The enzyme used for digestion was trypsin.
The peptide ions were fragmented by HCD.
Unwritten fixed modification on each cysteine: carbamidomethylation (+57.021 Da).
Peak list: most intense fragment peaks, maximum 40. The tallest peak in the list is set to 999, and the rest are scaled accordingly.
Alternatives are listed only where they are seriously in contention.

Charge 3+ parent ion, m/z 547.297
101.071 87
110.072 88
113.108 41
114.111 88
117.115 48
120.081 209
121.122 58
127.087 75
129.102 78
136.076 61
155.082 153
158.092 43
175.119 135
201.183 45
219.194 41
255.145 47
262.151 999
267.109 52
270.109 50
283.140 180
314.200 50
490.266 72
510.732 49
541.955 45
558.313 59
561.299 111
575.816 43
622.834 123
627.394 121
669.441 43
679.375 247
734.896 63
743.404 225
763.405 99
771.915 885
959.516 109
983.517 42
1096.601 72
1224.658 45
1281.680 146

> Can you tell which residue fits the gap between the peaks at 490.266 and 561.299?
The match is alanine (A): gap 71.033, residue mass 71.037.

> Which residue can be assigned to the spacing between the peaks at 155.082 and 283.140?
The observed gap, 128.058, agrees with the residue mass of glutamine (Q), 128.059.

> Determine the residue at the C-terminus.
That is arginine (R).

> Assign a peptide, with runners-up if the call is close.
1. PGQLERPTSLALDSR - secure, 99%

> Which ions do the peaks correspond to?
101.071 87 Q immonium
110.072 88 ?
113.108 41 ?
114.111 88 ?
117.115 48 ?
120.081 209 ?
121.122 58 ?
127.087 75 a2
129.102 78 ?
136.076 61 ?
155.082 153 b2
158.092 43 y1-NH3
175.119 135 y1
201.183 45 ?
219.194 41 ?
255.145 47 a3
262.151 999 y2
267.109 52 ?
270.109 50 ?
283.140 180 b3
314.200 50 ?
490.266 72 y4
510.732 49 ?
541.955 45 ?
558.313 59 y10++
561.299 111 y5
575.816 43 b11++
622.834 123 y11++
627.394 121 ?
669.441 43 ?
679.375 247 y12++
734.896 63 y13-NH3++
743.404 225 y13++
763.405 99 y14-NH3++
771.915 885 y14++
959.516 109 y9
983.517 42 ?
1096.601 72 ?
1224.658 45 ?
1281.680 146 ?

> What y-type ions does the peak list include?
y1, y2, y4, y5, y9, y10, y11, y12, y13 and y14.